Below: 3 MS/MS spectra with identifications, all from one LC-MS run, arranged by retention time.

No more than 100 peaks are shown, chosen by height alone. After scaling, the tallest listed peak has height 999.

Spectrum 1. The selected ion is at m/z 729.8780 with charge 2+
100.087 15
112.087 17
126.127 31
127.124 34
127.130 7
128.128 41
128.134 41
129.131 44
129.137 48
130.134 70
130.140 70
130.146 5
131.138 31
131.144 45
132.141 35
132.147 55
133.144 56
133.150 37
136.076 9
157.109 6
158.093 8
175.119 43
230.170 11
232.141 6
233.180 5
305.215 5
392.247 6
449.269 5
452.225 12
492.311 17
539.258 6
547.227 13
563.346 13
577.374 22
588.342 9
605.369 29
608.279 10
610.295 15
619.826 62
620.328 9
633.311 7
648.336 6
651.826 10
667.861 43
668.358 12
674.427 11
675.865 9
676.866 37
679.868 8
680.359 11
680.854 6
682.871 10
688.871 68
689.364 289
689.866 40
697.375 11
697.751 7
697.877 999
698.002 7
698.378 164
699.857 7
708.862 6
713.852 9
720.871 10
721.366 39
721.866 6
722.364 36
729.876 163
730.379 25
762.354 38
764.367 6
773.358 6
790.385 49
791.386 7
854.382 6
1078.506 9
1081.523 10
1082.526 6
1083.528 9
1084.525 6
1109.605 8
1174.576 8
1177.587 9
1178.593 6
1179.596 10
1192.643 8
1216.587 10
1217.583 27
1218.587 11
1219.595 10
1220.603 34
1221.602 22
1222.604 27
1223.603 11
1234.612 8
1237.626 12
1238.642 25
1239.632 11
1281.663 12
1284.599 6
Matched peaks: Imm-R-NH3 = 112.087, tag reporter = 126.127, tag reporter = 127.124, tag reporter = 127.130, tag reporter = 128.128, tag reporter = 128.134, tag reporter = 129.131, tag reporter = 129.137, tag reporter = 130.134, tag reporter = 130.140, tag reporter = 130.146, tag reporter = 131.138, tag reporter = 131.144, tag reporter = 132.141, tag reporter = 132.147, tag reporter = 133.144, tag reporter = 133.150, Imm-Y = 136.076, y1-H2O = 157.109, y1-NH3 = 158.093, y1 = 175.119, y2 = 232.141, intact tag = 305.215, b1 = 392.247, b2 = 449.269, y4 = 452.225, y5 = 539.258, a3 = 577.374, b3-NH3 = 588.342, b3 = 605.369, y6 = 610.295, p-CH4SO++ = 697.877, p-CH4SO++ isotope = 698.378, p-H2O++ = 720.871, p-NH3++ = 721.366, p-NH3++ isotope = 721.866, p++ = 729.876, p++ isotope = 730.379, y8-CH4SO = 790.385, y8-CH4SO isotope = 791.386, y8 = 854.382
Shortlist:
1. (tmtpro)-SGRPM(ox)ASGYGR | strong
Chemical formula: C54[13C]7H100N18[15N]2O19S; Matched intensity: 66%; Bonds covered: 8 of 10; Order not shown by the fragments: P4-M5, G8-Y9

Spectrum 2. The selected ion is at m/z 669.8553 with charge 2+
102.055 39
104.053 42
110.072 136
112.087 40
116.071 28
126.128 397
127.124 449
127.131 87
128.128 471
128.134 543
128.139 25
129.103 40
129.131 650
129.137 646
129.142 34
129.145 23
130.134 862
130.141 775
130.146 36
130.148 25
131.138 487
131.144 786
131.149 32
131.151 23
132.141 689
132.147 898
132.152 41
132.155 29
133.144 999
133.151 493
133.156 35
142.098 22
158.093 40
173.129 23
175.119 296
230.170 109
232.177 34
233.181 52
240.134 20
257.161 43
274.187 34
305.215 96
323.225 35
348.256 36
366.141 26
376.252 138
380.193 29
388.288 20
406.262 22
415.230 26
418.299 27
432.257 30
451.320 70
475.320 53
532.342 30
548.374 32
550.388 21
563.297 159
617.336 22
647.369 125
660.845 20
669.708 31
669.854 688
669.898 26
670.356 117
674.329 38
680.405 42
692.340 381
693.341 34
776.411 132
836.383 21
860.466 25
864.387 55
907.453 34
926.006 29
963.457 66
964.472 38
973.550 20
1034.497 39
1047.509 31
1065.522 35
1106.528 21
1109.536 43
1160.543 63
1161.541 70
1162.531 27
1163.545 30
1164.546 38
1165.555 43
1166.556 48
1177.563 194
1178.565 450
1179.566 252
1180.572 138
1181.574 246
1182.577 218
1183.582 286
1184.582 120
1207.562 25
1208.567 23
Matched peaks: Imm-E = 102.055, Imm-M = 104.053, Imm-R-NH3 = 112.087, tag reporter = 126.128, tag reporter = 127.124, tag reporter = 127.131, tag reporter = 128.128, tag reporter = 128.134, tag reporter = 128.139, tag reporter = 129.131, tag reporter = 129.137, tag reporter = 129.142, tag reporter = 129.145, tag reporter = 130.134, tag reporter = 130.141, tag reporter = 130.146, tag reporter = 130.148, tag reporter = 131.138, tag reporter = 131.144, tag reporter = 131.149, tag reporter = 131.151, tag reporter = 132.141, tag reporter = 132.147, tag reporter = 132.152, tag reporter = 132.155, tag reporter = 133.144, tag reporter = 133.151, tag reporter = 133.156, y1-NH3 = 158.093, y1 = 175.119, y2-NH3 = 257.161, y2 = 274.187, intact tag = 305.215, a1 = 348.256, b1 = 376.252, y4-NH3 = 415.230, y4 = 432.257, b2 = 475.320, b3 = 532.342, y5 = 563.297, b4 = 647.369, p-H2O++ = 660.845, p++ = 669.854, p++ isotope = 670.356, y6-H2O = 674.329, y6 = 692.340, y6 isotope = 693.341, b5 = 776.411, y8 = 864.387, b6 = 907.453, y9 = 963.457, b7 = 964.472, b8-H2O = 1047.509, b8 = 1065.522
Shortlist:
1. (tmtpro)-AVGDEMGTVR | very strong
Chemical formula: C49[13C]7H96N14[15N]2O19S; Matched intensity: 79%; Bonds covered: 9 of 9; Order not shown by the fragments: none

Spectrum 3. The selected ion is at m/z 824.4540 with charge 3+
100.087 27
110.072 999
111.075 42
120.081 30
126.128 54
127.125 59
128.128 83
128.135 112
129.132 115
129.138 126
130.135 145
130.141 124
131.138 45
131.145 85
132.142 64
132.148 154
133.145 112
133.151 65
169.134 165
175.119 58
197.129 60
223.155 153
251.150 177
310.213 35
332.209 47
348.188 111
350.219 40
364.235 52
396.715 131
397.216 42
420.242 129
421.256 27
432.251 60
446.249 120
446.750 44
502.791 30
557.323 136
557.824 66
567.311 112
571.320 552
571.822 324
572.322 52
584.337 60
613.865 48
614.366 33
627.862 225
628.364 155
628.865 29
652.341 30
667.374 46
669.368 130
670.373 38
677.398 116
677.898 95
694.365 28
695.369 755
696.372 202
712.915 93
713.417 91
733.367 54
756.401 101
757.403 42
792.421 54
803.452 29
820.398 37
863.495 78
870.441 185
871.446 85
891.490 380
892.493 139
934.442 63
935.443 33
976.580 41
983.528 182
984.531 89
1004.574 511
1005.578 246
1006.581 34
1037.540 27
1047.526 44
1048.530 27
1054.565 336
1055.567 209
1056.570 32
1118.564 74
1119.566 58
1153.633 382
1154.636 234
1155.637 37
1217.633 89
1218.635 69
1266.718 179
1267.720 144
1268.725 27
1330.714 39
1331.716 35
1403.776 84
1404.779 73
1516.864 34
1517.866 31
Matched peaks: Imm-H = 110.072, Imm-H isotope = 111.075, Imm-F = 120.081, tag reporter = 126.128, tag reporter = 127.125, tag reporter = 128.128, tag reporter = 128.135, tag reporter = 129.132, tag reporter = 129.138, tag reporter = 130.135, tag reporter = 130.141, tag reporter = 131.138, tag reporter = 131.145, tag reporter = 132.142, tag reporter = 132.148, tag reporter = 133.145, tag reporter = 133.151, internal-PV-CO = 169.134, y1 = 175.119, internal-PV = 197.129, internal-LH-CO = 223.155, internal-LH = 251.150, internal-PVL = 310.213, internal-VLH = 350.219, internal-LHL = 364.235, b1 = 420.242, internal-HLVA = 421.256, b2 = 567.311, b7++ = 571.320, b7++ isotope = 571.822, b7++ 2nd isotope = 572.322, b8++ = 627.862, b8++ isotope = 628.364, b8++ 2nd isotope = 628.865, a3 = 667.374, y7-CH4SO = 669.368, y7-CH4SO isotope = 670.373, b9++ = 677.398, b9++ isotope = 677.898, b3 = 695.369, b3 isotope = 696.372, b10++ = 712.915, b10++ isotope = 713.417, y7 = 733.367, y8-CH4SO = 756.401, y8-CH4SO isotope = 757.403, b4 = 792.421, y8 = 820.398, a5 = 863.495, y9-CH4SO = 870.441, y9-CH4SO isotope = 871.446, b5 = 891.490, b5 isotope = 892.493, y9 = 934.442, y9 isotope = 935.443, a6 = 976.580, y10-CH4SO = 983.528, y10-CH4SO isotope = 984.531, b6 = 1004.574, b6 isotope = 1005.578, b6 2nd isotope = 1006.581, y10 = 1047.526, y10 isotope = 1048.530, y11-CH4SO = 1054.565, y11-CH4SO isotope = 1055.567, y11-CH4SO 2nd isotope = 1056.570, y11 = 1118.564, y11 isotope = 1119.566, y12-CH4SO = 1153.633, y12-CH4SO isotope = 1154.636, y12-CH4SO 2nd isotope = 1155.637, y12 = 1217.633, y12 isotope = 1218.635, y13-CH4SO = 1266.718, y13-CH4SO isotope = 1267.720, y13-CH4SO 2nd isotope = 1268.725, y13 = 1330.714, y13 isotope = 1331.716, y14-CH4SO = 1403.776, y14-CH4SO isotope = 1404.779, y15-CH4SO = 1516.864, y15-CH4SO isotope = 1517.866
Shortlist:
1. (tmtpro)-DFQPVLHLVALNSPLSGGM(ox)R | very strong
Chemical formula: C104[13C]7H180N28[15N]2O31S; Matched intensity: 91%; Bonds covered: 14 of 19; Order not shown by the fragments: P14-M19

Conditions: Conditions of this sample: organism: Homo sapiens; influenza A virus; strain: A549; material: cells; fraction: F14. Proteins were cut into peptides with trypsin. Peptide fragmentation: HCD.